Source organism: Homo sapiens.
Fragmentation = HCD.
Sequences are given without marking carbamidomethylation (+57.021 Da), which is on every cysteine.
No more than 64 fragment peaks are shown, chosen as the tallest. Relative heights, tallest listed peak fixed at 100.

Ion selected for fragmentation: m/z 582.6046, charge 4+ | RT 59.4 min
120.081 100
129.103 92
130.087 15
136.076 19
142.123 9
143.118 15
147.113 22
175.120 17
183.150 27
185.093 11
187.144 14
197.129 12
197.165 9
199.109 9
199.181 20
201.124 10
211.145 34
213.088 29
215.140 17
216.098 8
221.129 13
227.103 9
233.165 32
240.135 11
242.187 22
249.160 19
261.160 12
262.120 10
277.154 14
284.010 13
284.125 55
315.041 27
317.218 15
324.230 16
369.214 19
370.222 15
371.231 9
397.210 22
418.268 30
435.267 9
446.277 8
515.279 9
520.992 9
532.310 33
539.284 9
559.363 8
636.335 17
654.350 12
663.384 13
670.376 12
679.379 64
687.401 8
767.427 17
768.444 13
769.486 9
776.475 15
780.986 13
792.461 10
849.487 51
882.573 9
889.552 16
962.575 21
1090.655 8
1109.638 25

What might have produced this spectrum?
PDALKELPLLKFLGIFNTGLK 90%

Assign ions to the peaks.
120.081 Imm-F; 129.103 y1-H2O; 679.379 y6; 284.125 b3; 849.487 y8; 211.145 int LP; 532.310 y5; 233.165 int FL-CO; 418.268 y4; 213.088 b2; 183.150 int LP-CO; 1109.638 y10; 397.210 b4; 242.187 y2-H2O; 147.113 y1; 962.575 y9; 369.214 a4; 767.427 b7; 636.335 b6-H2O; 324.230 int LPL; 317.218 y3; 130.087 y1-NH3; 780.986 y14++; 654.350 b6; 261.160 int FL; 185.093 a2; 792.461 y7; 201.124 y4-NH3++; 262.120 int FN; 520.992 y14+++; 515.279 y5-NH3; 371.231 int LKE; 216.098 int NT; 446.277 int KFLG; 1090.655 b10

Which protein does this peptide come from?
Thyrotropin receptor (TSHR, P16473), residues 119 to 139.